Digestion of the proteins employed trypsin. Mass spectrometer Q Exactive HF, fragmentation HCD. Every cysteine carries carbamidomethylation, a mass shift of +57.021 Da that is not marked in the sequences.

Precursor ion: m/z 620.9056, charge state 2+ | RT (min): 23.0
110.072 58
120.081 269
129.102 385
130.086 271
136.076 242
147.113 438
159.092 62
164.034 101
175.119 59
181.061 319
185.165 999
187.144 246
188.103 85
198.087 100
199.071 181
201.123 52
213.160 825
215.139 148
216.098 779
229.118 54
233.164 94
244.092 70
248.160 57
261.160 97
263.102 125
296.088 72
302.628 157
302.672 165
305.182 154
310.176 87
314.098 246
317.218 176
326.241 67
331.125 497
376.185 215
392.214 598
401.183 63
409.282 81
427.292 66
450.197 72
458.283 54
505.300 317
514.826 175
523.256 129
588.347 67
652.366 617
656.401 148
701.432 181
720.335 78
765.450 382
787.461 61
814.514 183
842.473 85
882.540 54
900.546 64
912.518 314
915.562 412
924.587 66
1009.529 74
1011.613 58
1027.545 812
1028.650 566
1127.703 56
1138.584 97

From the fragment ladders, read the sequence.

The precursor m/z of 620.9056 at charge 2+ translates to a neutral mass of 1239.797 Da.

y fragments, read from the C-terminus, starting with one water and one proton (19.018):
y1 147.113: +128.095 = K
y3 317.218: +170.105 = possibly A + V, or G + L/I (order not shown)
y5 588.347: +271.129 = possibly D + R (order not shown)
y6 701.432: +113.085 = L/I
y7 814.514: +113.082 = L/I
y8 915.562: +101.048 = T
y9 1028.650: +113.088 = L/I
y10 1127.703: +99.053 = V
From the last y ion to the whole peptide (MH+): 113.10 = L/I

b ions in order from the N-terminus, measured from a proton (1.007):
b2 213.160: +212.153 = possibly L/I + V (order not shown)
b3 326.241: +113.081 = L/I
b4 427.292: +101.051 = T
b ion 924.587: +497.295 = an unassigned stretch
From the last b ion to the whole peptide (MH+, less water): 298.21 = an unassigned stretch

Result: LVLTLL(271.129 Da)(170.105 Da)K, incomplete where a mass is shown. Read L as L or I.

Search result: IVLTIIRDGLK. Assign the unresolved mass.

The gap of 271.129 is RD, calculated 271.128.
The gap of 170.105 is GL, calculated 170.106.
Peptide mass: 1239.791 Da (calculated).

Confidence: 99%
Ion assignments: 185.17 [a2]; 213.16 [b2]; 1028.65 [y9]; 147.11 [y1]; 915.56 [y8]; 129.10 [y1-H2O]; 130.09 [y1-NH3]; 814.51 [y7]; 701.43 [y6]; 317.22 [y3]; 514.83 [y9^2]; 409.28 [b4-H2O]; 326.24 [b3]; 588.35 [y5]; 924.59 [b8]; 427.29 [b4]; 1011.61 [y9-NH3]; 1127.70 [y10]; 458.28 [y8^2]